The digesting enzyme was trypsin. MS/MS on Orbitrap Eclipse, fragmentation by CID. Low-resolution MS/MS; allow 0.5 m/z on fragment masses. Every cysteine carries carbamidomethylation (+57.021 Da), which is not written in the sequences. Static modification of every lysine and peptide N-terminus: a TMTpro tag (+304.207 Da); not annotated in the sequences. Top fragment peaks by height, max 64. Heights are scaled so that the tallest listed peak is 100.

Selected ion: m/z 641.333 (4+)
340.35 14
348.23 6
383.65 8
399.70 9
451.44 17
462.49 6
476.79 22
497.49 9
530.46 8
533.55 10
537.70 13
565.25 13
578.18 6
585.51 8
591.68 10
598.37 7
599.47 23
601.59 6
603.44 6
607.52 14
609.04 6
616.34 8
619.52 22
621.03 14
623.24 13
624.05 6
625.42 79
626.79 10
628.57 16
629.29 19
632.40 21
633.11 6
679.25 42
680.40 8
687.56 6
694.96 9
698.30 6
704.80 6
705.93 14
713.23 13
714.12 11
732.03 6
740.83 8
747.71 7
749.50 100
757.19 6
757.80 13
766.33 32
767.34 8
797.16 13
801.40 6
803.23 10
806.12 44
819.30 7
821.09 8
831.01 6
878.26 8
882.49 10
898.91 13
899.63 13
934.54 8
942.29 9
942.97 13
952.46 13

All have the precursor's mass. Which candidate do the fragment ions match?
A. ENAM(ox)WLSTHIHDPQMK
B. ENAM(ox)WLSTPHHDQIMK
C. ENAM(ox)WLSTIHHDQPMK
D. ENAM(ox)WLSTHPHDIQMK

Choice C (ENAM(ox)WLSTIHHDQPMK). b and y ions with a match: 15 for A, 15 for B, 21 for C and 11 for D.

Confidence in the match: 99%
Peaks accounted for:
* 340.35 = y3(2+)
* 451.44 = y1
* 619.52 = b3
* 679.25 = y3
* 680.40 = y3+i
* 705.93 = y9(2+)
* 749.50 = y10(2+)
* 766.33 = b4
* 767.34 = b4+i
* 806.12 = y11(2+)
* 821.09 = b11(2+)
* 898.91 = y12(2+)
* 934.54 = b5-H2O
* 952.46 = b5